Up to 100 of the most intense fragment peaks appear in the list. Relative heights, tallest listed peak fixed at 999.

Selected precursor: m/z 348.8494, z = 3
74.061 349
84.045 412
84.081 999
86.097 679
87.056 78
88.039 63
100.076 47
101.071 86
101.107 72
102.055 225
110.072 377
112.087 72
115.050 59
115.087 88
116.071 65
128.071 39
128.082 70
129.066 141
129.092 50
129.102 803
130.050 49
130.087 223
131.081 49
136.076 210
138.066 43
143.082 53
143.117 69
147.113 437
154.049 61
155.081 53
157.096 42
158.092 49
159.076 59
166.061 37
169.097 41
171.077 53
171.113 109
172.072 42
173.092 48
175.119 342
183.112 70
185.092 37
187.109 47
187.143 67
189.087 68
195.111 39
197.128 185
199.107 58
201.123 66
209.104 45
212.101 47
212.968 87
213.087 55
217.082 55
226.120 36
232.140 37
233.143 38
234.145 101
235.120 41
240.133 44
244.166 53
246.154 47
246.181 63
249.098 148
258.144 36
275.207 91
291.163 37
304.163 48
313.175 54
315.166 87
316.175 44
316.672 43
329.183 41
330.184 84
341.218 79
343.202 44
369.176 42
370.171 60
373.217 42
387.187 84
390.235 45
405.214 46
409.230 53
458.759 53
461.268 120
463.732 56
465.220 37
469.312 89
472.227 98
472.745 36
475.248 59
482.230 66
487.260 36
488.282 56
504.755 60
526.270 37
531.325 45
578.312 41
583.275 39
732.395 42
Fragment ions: 74.061 [y1^2+] | 84.081 [imm(K-NH3)] | 87.056 [imm(N)] | 88.039 [imm(D)] | 101.107 [imm(K)] | 129.102 [y1-H2O] | 130.087 [y1-NH3] | 147.113 [y1] | 171.113 [a2] | 187.109 [y3-NH3^2+] | 199.107 [b2] | 275.207 [y2] | 315.166 [y9^3+] | 329.183 [y6-H2O^2+] | 370.171 [b4] | 390.235 [y3] | 463.732 [y9-NH3^2+] | 578.312 [y5] | 732.395 [y7]
Top hit: TPNGPSTDKK (99%)
Molecular formula: C43H73N13O17
Calculated monoisotopic mass: 1043.5247 Da
Precursor error: +1.6 ppm
Matched intensity: 36%
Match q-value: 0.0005
From protein: Heat shock protein 105 kDa (HSPH1, Q0IIM3)
Location: 816-825
Species: Bos taurus
Observed mass: 1043.526 Da
Residues the ladder does not order: S6-T7

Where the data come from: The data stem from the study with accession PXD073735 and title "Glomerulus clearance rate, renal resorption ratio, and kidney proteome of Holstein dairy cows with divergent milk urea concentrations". The analysed material came from Bos taurus. The sample: strain: German Holstein; material: kidney cortex and medulla; medium: total mixed ration, 15% crude protein. The protein sample was treated with trypsin for digestion. Run on Q Exactive HF.